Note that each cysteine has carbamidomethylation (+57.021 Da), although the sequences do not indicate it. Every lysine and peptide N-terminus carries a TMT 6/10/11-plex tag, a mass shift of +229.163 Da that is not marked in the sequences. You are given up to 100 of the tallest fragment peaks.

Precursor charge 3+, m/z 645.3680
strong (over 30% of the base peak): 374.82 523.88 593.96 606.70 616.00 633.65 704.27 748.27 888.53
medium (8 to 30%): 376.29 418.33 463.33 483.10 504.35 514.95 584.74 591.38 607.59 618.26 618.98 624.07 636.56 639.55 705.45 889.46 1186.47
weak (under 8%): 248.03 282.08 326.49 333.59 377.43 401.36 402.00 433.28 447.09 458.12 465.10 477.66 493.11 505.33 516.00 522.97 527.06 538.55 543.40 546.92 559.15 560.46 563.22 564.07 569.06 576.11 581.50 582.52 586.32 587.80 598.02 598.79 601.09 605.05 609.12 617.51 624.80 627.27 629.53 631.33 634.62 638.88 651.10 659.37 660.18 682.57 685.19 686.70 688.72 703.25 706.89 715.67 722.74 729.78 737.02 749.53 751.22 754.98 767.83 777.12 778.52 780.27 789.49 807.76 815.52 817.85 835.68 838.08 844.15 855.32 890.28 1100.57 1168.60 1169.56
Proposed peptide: M(+15.99)TLIPSPNSPFQK - very strong
Modified residues: oxidation on M1 | Chemical formula: C82[13C]8H146N18[15N]2O24S | Monoisotopic mass: 1933.0749 Da | Backbone bonds with an ion: 7 of 12 | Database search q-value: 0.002 | Source protein: Tetratricopeptide repeat protein 28 (TTC28, Q96AY4) | Organism: Homo sapiens | Stretches of unproven order: M1-L3, P5-S6, P7-N8, P10-F11
Peak identities:
mz,ion
374.82,y4^2+
376.29,y1
377.43,y1 isotope
418.33,y5^2+
504.35,y2
514.95,y7-18^2+
523.88,y7^2+
584.74,b9-18^2+
591.38,b3
593.96,b9^2+
616.00,y9^2+
633.65,b10-18^2+
639.55,precursor-18^3+
748.27,y4
888.53,b6
889.46,b6 isotope

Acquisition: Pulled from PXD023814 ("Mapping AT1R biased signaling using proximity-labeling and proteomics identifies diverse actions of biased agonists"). This one is from Homo sapiens. Experimental condition: material: cells (streptavidin-enriched proximity-labeled proteins); genotype: doxycycline-inducible AT1R-APEX overexpression; extract: biotin-streptavidin enrichment; method: TMT multiplexed labeling, Orbitrap. Proteins were subjected to digestion with trypsin. The fragmentation method was CID. Fragments were measured at unit resolution, so match them within 0.5 m/z.